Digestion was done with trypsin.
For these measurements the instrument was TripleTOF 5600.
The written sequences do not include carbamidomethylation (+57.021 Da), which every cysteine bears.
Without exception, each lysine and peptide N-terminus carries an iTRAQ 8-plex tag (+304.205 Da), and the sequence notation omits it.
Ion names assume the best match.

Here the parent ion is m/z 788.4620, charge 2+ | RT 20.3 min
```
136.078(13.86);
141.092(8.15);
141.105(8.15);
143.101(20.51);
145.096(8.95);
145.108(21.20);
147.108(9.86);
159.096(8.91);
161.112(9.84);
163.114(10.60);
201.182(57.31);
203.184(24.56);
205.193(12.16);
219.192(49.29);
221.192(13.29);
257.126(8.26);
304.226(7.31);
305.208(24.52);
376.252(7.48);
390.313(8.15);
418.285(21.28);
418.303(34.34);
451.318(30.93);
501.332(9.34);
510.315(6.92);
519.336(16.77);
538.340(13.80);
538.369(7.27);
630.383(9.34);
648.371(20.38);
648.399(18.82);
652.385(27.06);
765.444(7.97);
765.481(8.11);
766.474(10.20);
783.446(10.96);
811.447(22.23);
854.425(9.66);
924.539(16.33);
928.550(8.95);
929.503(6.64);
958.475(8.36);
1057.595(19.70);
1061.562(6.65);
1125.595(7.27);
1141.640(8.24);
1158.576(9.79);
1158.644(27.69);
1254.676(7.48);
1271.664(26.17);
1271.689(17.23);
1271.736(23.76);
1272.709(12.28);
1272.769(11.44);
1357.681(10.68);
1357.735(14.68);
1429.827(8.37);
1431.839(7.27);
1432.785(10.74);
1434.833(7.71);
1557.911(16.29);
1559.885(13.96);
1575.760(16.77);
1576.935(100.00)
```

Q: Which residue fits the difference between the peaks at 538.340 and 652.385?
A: The step is 114.045; asparagine (N) has residue mass 114.043 and matches it.

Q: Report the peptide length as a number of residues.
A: Residue count: 8.

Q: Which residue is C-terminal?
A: Lysine, written K.

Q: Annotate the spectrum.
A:
* 418.303 = b1
* 451.318 = y1
* 1158.644 = y7
* 652.385 = y3
* 811.447 = b4
* 1057.595 = y6
* 648.399 = b3
* 519.336 = b2
* 924.539 = b5
* 136.078 = immonium Y
* 538.340 = y2
* 501.332 = b2-H2O
* 630.383 = b3-H2O
* 928.550 = y5
* 765.481 = y4
* 1125.595 = b7

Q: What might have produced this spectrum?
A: LTEYINSK (confidence 99%)

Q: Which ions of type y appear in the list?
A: y1, y2, y3, y4, y5, y6 and y7.